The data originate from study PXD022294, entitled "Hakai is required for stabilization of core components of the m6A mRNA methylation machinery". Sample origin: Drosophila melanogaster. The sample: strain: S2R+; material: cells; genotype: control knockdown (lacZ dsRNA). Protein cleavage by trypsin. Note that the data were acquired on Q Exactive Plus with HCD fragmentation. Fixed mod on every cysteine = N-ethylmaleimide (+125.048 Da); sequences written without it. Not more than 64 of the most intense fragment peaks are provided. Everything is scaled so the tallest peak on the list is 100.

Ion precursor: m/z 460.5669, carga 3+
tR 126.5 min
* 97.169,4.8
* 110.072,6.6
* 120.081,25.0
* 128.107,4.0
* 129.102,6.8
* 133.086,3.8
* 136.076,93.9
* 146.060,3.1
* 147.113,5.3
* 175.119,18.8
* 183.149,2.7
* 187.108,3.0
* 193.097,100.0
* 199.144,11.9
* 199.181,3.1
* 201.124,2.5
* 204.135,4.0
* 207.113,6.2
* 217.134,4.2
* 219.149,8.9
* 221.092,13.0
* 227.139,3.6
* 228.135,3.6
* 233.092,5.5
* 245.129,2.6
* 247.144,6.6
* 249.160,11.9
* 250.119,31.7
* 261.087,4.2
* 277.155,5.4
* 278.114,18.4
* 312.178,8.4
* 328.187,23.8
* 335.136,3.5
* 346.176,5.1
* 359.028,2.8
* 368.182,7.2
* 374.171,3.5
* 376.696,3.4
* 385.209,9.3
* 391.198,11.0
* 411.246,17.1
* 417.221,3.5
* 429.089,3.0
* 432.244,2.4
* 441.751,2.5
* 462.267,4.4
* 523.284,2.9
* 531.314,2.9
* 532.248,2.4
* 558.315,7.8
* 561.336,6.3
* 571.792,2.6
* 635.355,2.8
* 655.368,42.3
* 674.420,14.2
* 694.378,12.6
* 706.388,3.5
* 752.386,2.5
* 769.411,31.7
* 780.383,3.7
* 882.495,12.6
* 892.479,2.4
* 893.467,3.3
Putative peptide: GYNYINPFVHR (99%)
Mods: none | Elemental formula: C65H90N18O16 | Theoretical neutral mass: 1378.6782 Da | Explained intensity: 77% | Bonds covered: 9 of 10 | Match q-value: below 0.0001 | Protein's organism: Drosophila melanogaster | Order taken from the database: G1-Y2
Marked peaks: immonium H 110.072 | immonium F 120.081 | immonium Y 136.076 | y1+ 175.119 | a2+ 193.097 | int(PF-CO) 217.134 | int(FV-CO) 219.149 | b2+ 221.092 | int(IN) 228.135 | int(PF) 245.129 | int(FV) 247.144 | int(YI-CO) 249.160 | int(YN-CO) 250.119 | int(YI) 277.155 | int(YN) 278.114 | y2+ 312.178 | y5++ 328.187 | b3+ 335.136 | y6-NH3++ 376.696 | y6++ 385.209 | int(NYI) 391.198 | y3+ 411.246 | y7++ 441.751 | y8++ 523.284 | y4+ 558.315 | y9-NH3++ 571.792 | y5+ 655.368 | y6-NH3+ 752.386 | y6+ 769.411 | y7+ 882.495